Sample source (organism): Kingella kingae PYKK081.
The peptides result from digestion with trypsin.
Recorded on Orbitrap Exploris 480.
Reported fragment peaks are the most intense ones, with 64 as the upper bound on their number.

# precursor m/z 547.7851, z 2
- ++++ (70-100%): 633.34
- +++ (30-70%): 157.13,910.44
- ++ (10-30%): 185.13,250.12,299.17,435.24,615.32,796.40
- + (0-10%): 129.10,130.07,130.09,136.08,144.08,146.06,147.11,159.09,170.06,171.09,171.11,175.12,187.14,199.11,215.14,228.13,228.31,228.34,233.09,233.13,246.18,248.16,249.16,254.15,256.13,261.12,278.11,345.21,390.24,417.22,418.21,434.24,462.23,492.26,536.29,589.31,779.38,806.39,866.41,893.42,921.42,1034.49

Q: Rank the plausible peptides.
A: ALNYPTPYR
Estimated probability: 99%

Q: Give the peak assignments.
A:
136.08: imm(Y)
157.13: a2
171.11: internal-PT-CO
175.12: y1
185.13: b2
199.11: internal-PT
228.13: internal-LN
233.13: internal-YP-CO
250.12: internal-NY-CO
261.12: internal-YP
278.11: internal-NY
299.17: b3
418.21: y3-NH3
434.24: a4
435.24: y3
462.23: b4
536.29: y4
615.32: y5-H2O
633.34: y5
796.40: y6
893.42: y7-NH3
910.44: y7